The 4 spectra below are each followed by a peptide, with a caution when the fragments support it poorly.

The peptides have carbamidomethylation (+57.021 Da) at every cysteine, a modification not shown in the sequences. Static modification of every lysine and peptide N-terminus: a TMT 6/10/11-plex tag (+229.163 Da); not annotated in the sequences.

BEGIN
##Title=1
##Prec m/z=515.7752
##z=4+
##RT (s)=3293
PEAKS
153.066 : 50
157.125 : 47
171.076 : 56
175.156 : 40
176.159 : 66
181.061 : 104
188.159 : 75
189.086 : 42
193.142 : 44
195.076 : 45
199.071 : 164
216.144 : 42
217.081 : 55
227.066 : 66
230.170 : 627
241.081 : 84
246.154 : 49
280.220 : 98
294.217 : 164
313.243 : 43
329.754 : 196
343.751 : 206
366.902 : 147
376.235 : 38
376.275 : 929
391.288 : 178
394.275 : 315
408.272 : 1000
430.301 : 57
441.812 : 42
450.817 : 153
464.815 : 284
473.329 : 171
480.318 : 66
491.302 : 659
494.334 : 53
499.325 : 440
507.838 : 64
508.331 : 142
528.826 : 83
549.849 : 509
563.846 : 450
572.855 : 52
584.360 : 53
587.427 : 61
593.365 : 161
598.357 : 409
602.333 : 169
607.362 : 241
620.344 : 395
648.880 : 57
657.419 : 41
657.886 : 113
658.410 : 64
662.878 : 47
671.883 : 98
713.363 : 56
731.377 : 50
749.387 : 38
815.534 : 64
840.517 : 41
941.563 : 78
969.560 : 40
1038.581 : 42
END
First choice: KVELS[Phospho]ESEEDK
Estimated confidence: 0.75
Next best: KVELSES[Phospho]EEDK (0.25)
Too few site-determining ions to place the modification firmly.
Peak identities (top candidate):
m/z 189.086: ES-CO internal
m/z 199.071: ES-H2O internal
m/z 217.081: ES internal
m/z 230.170: cleaved tag
m/z 246.154: y2(2+)
m/z 294.217: b1(2+)
m/z 343.751: b2(2+)
m/z 376.275: y1
m/z 408.272: b3(2+)
m/z 464.815: b4(2+)
m/z 491.302: y2
m/z 499.325: b5-H3PO4(2+)
m/z 563.846: b6-H3PO4(2+)
m/z 587.427: b1
m/z 602.333: y3-H2O
m/z 607.362: b7-H3PO4(2+)
m/z 620.344: y3
m/z 671.883: b8-H3PO4(2+)
m/z 731.377: y4-H2O
m/z 749.387: y4
m/z 815.534: b3

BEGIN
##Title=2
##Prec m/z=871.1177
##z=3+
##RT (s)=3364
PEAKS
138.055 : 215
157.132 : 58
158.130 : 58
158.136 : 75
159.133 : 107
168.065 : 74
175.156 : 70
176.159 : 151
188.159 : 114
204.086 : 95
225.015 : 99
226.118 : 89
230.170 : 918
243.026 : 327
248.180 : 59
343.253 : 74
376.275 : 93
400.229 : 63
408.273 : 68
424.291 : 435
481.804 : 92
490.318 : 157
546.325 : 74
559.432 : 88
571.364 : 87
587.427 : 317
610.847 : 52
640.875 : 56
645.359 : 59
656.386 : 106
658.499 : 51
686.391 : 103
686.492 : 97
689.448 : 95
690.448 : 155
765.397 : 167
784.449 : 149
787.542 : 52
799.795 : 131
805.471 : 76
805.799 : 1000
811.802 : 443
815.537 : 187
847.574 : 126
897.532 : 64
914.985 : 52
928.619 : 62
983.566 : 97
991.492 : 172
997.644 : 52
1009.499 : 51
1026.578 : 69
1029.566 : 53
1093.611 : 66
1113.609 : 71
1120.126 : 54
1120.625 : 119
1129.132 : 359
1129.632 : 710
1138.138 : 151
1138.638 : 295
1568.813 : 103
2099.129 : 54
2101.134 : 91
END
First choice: KVELS[Phospho]ES[Phospho]EEDKGGK
Estimated confidence: 0.99
Peak identities:
m/z 230.170: cleaved tag
m/z 376.275: y1
m/z 408.273: b3(2+)
m/z 424.291: y4(2+)
m/z 481.804: y5(2+)
m/z 490.318: y3
m/z 546.325: y6(2+)
m/z 559.432: a1
m/z 587.427: b1
m/z 610.847: y7(2+)
m/z 645.359: y8-H3PO4(2+)
m/z 658.499: a2
m/z 686.492: b2
m/z 787.542: a3
m/z 815.537: b3
m/z 847.574: y4
m/z 928.619: b4
m/z 997.644: b5-H3PO4

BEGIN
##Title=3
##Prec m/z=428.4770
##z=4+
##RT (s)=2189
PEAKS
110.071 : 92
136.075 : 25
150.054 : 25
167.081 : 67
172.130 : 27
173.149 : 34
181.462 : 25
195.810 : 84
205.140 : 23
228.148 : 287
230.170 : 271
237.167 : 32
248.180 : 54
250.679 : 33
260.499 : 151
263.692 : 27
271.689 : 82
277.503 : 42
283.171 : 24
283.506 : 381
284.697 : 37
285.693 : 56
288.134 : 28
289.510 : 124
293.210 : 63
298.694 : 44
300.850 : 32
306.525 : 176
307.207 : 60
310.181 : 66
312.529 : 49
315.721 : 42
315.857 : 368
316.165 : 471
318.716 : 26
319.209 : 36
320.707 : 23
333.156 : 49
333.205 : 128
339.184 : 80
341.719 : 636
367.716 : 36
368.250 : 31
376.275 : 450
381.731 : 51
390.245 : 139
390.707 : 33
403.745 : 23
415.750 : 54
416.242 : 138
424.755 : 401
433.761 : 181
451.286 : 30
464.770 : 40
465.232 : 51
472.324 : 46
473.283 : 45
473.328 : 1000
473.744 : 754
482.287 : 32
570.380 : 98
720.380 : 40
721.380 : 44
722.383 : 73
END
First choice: RRAS[Phospho]PS[Phospho]PPPK
Estimated confidence: 0.99
Peak identities:
m/z 181.462: b2(3+)
m/z 205.140: b3(3+)
m/z 230.170: cleaved tag
m/z 237.167: y2(2+)
m/z 271.689: b2(2+)
m/z 285.693: y3(2+)
m/z 298.694: b3-NH3(2+)
m/z 307.207: b3(2+)
m/z 341.719: b4-H3PO4(2+)
m/z 376.275: y1
m/z 390.245: b5-H3PO4(2+)
m/z 390.707: b4(2+)
m/z 473.328: y2
m/z 473.744: b6-H3PO4(2+)
m/z 570.380: y3

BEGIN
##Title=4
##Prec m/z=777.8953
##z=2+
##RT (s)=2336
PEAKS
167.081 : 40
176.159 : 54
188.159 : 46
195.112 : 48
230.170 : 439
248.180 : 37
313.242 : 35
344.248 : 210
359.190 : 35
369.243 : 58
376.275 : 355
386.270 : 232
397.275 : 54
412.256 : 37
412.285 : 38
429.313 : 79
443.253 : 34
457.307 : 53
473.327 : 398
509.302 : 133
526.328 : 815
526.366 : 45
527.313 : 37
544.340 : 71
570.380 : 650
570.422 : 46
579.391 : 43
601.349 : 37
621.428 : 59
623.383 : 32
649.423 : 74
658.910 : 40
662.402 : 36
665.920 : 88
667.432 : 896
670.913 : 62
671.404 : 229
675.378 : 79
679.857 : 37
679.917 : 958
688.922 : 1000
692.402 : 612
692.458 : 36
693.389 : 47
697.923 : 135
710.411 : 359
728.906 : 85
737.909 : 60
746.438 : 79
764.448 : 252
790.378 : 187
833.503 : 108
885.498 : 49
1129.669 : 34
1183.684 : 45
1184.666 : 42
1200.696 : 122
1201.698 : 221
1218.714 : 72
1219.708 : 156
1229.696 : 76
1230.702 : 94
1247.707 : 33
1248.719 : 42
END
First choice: RAS[Phospho]PS[Phospho]PPPK
Estimated confidence: 0.99
Peak identities:
m/z 230.170: cleaved tag
m/z 376.275: y1
m/z 386.270: b1
m/z 429.313: a2
m/z 457.307: b2
m/z 473.327: y2
m/z 526.328: b3-H3PO4
m/z 570.380: y3
m/z 623.383: b4-H3PO4
m/z 649.423: y4-H2O
m/z 667.432: y4
m/z 728.906: parent-H3PO4(2+)
m/z 790.378: b5-H3PO4
m/z 833.503: y6-H3PO4

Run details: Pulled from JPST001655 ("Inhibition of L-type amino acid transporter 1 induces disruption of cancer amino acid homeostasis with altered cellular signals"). The sample originates from Homo sapiens. Tryptic phosphopeptides enriched by Fe(III)-IMAC, TMT 10-plex labeled, mixed, high pH C18 fractionated; nano LC-MS/MS on Q Exactive, MS2-based TMT quantitation. Proteolytic enzyme: trypsin. Spectra were acquired on Q Exactive.